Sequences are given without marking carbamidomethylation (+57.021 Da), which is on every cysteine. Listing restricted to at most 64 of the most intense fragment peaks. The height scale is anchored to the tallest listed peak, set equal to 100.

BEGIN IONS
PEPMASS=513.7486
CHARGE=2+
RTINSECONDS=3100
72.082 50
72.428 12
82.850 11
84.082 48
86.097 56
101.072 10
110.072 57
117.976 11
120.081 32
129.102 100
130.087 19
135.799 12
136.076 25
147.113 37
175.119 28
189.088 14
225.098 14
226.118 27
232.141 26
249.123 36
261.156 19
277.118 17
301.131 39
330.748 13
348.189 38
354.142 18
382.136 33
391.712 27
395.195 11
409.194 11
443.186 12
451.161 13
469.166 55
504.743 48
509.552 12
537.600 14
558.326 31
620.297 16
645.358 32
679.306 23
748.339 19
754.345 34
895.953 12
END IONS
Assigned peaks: y1-H2O = 129.10, imm(H) = 110.07, imm(L/I) = 86.10, b4 = 469.17, imm(K-NH3) = 84.08, precursor-H2O++ = 504.74, y3 = 348.19, y1 = 147.11, b3 = 382.14, y6 = 645.36, y5 = 558.33, y7++ = 391.71, b6 = 679.31, y1-NH3 = 130.09, y2 = 261.16, a3 = 354.14, int HS = 225.10, b4-H2O = 451.16
Proposed sequence: (ac)-SDHSPISNK
Confidence in the match: very high, 99%
Formula: C42H67N13O17 | Calculated monoisotopic mass: 1025.4778 Da | Mass error: +4.7 ppm | Backbone bonds with an ion: 6 of 8 | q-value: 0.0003 | Protein match: Polyamine transporter 1 (TPO1, Q07824) | Protein positions: 2-10 | Precursor neutral mass: 1025.483 Da | Stretches of unproven order: S1-D2, P5-I6

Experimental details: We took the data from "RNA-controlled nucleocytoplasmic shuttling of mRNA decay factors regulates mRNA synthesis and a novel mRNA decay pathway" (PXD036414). The sample under study is from Saccharomyces cerevisiae. Conditions of this sample: treatment: anti-FLAG pull-down (bait Xrn1-FLAG); extract: SDS-PAGE in-gel tryptic digest. The protease here was trypsin. MS instrument: Q Exactive | fragmentation: HCD.